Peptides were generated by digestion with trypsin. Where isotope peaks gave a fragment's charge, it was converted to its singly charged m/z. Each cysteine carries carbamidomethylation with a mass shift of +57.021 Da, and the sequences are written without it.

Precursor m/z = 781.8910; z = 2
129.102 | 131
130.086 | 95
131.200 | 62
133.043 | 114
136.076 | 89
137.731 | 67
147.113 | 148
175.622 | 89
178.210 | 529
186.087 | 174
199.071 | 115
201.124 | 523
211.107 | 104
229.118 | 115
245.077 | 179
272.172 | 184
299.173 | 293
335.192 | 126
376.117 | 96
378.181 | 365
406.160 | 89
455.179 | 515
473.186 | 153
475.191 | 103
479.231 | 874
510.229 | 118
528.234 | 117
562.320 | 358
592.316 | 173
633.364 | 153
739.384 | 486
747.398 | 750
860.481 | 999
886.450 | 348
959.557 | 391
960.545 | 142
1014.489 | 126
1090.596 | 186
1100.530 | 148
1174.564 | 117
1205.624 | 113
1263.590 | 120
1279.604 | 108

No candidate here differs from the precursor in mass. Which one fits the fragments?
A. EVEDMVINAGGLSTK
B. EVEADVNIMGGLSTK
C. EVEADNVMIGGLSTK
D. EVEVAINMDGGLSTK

Candidate A. Matched b and y ions per candidate: 11 for A, 5 for B, 5 for C and 6 for D.

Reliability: 0.99
Assigned peaks: 129.102 is y1-18; 130.086 is y1-17; 147.113 is y1; 186.087 is int NA; 201.124 is a2; 211.107 is b2-18; 229.118 is b2; 245.077 is int ED; 299.173 is int INA; 335.192 is y3; 376.117 is int EDM; 455.179 is b4-18; 473.186 is b4; 562.320 is y6; 633.364 is y7; 747.398 is y8; 860.481 is y9; 959.557 is y10; 1090.596 is y11; 1205.624 is y12